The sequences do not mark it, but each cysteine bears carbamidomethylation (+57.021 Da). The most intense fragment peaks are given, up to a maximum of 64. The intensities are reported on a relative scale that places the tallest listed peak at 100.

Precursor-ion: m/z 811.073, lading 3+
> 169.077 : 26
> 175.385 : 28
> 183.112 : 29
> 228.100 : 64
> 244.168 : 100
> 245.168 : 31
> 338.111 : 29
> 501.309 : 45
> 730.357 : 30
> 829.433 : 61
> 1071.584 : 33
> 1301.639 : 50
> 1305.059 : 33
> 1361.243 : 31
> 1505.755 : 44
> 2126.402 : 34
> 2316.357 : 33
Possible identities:
  LNQELQAEGFTEEIVNDKEPK (fairly high)
Chemical formula: C105H167N27O39; Calculated mass: 2430.1914 Da; Explained intensity: 48%; Protein's organism: Streptococcus pneumoniae; Observed mass: 2430.197 Da
Peaks accounted for: 244.168 y2 | 501.309 y4 | 829.433 y7 | 1071.584 y9 | 1301.639 y11 | 1505.755 y13

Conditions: The study's record names Streptococcus pneumoniae TIGR4 and Streptococcus pneumoniae D39. The sample: strain: TIGR4; genotype: wild type; material: cell lysate; extract: size-exclusion fractions 4-5, >10 kDa, SDS-PAGE band. Digestion protease: trypsin. MS instrument: Q Exactive HF.